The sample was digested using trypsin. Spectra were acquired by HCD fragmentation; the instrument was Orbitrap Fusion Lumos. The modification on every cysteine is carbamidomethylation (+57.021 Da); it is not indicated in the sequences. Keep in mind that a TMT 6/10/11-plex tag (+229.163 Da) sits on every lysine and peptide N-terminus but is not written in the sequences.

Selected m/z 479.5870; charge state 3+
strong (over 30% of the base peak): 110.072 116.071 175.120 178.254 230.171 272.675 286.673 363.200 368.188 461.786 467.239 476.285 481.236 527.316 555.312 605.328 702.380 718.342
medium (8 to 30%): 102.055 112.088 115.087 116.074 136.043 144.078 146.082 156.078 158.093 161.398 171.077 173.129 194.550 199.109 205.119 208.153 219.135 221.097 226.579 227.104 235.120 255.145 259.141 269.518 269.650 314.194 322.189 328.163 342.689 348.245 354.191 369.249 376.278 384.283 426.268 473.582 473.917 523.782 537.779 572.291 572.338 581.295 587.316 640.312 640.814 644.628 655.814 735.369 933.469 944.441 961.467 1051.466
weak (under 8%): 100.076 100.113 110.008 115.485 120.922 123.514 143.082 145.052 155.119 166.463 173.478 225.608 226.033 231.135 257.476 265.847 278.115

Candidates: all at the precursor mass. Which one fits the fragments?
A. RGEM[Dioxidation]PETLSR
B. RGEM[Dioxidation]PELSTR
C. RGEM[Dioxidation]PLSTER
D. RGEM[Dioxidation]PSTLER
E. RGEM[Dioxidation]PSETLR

RGEM[Dioxidation]PELSTR, choice B. Count of matched b and y ions: 11 for A, 13 for B, 8 for C, 8 for D and 8 for E.

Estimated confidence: probable
What each peak is:
y1 175.120
y3 363.200
y4 476.285
y5 605.328
y6 702.380
b3 572.338
b3^2 286.673
b4 735.369
b4^2 368.188
b6 961.467
b6^2 481.236
b7^2 537.779
b8^2 581.295
y1-NH3 158.093
y2-NH3 259.141
y5-H2O 587.316
y6-H2O^2 342.689
b2-NH3 426.268
b3-NH3 555.312
b4-NH3 718.342
b6-NH3 944.441
b8-H2O^2 572.291
a6 933.469
prec-H2O^3 473.582
internal PE-CO 199.109
internal PE 227.104
E immonium 102.055
R-NH3 immonium 112.088
whole tag 230.171
prec-H2O^3 13C 473.917